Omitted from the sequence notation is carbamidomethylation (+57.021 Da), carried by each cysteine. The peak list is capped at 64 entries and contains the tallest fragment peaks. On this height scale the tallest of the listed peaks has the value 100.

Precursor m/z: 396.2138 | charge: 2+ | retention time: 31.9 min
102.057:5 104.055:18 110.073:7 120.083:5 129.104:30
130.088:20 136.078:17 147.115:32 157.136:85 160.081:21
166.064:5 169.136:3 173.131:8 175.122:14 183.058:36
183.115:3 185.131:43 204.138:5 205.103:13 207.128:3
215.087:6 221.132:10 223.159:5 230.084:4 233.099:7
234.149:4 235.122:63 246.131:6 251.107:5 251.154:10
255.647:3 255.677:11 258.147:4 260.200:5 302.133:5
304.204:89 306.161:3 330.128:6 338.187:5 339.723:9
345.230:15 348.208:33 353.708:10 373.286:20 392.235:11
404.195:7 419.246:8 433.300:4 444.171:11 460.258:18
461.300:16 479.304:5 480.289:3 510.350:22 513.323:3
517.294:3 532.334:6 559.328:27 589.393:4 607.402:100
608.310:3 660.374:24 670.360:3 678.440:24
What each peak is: imm M at 104.055; y1 at 175.122; a2 at 205.103; b2-H2O at 215.087; b2 at 233.099; y3 at 345.230; y4 at 460.258; y5 at 559.328; y6 at 660.374
Likeliest peptide: MTVDAVR
Confidence: high, 90%
PTMs: none
Elemental formula: C32H58N10O11S
Mass error: +15.6 ppm
Matched intensity: 14%
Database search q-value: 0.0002
Source protein: Histidinol dehydrogenase (hisD, A0A1D2LKB4)
Location: 6-12
Protein's organism: Brochothrix thermosphacta
Precursor neutral mass: 790.413 Da
Residues whose order the peaks leave open: A5-V6
Further peaks fit a co-eluting peptide: IAPHILK (2+, m/z 396.27): y1 at 147.115; b2 at 185.131; y2 at 260.200; y3 at 373.286; b4 at 419.246; y4 at 510.350; b5 at 532.334; y5 at 607.402; y6 at 678.440

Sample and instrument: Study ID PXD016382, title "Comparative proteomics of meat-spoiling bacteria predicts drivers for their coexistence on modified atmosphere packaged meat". Sample conditions: material: bacterial cells; medium: meat simulation medium; time: exponential growth phase. Proteolysis: trypsin. Spectra from Q Exactive HF-X, fragmentation method HCD.